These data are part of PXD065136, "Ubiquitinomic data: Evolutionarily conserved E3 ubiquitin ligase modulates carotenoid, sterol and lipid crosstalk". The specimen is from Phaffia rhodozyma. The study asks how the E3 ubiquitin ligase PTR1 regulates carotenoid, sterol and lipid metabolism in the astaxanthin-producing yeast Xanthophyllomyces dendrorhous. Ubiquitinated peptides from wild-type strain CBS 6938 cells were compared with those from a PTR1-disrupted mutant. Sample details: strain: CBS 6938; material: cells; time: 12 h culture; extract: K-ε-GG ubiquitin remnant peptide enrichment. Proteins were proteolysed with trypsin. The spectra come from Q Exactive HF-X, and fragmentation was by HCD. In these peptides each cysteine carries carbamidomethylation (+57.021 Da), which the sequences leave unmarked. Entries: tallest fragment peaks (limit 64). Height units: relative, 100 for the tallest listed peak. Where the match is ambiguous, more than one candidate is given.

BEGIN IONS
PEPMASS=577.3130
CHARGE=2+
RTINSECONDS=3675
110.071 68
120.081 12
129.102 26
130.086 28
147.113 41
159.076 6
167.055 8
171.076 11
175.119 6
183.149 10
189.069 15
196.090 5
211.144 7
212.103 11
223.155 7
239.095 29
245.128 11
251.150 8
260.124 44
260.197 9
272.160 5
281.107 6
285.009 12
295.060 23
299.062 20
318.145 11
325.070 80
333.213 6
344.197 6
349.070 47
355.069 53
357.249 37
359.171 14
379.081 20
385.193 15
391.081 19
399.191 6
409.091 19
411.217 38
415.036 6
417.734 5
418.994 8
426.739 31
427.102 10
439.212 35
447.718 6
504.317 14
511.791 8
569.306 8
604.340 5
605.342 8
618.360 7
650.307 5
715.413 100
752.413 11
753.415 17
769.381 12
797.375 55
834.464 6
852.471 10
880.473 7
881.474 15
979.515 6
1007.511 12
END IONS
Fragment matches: 147.113: y1 | 260.197: y2 | 357.249: y3 | 504.317: y4 | 618.360: y5 | 715.413: y6 | 852.471: y7 | 426.739: y7 2+ | 511.791: y9 2+ | 189.069: b2 | 439.212: b4 | 650.307: b6 | 797.375: b7 | 399.191: b7 2+ | 447.718: b8 2+ | 1007.511: b9 | 129.102: y1-H2O | 130.086: y1-NH3 | 411.217: a4 | 769.381: a7 | 979.515: a9 | 183.149: int. PI-CO | 211.144: int. PI | 212.103: int. PN | 223.155: int. LH-CO | 245.128: int. FP | 251.150: int. LH | 359.171: int. PNF | 569.306: int. PNFPI | 110.071: H immonium | 120.081: F immonium
Potential peptides:
#1 MGLHPNFPIK | confident
Molecular formula: C54H84N14O12S
Theoretical neutral mass: 1152.6114 Da
Precursor mass error: +0.1 ppm
Explained intensity: 55%
Bond coverage: 9 of 9
From protein: adenine phosphoribosyltransferase (A0A0F7SIL2)
Precursor neutral mass: 1152.611 Da
Order taken from the database: none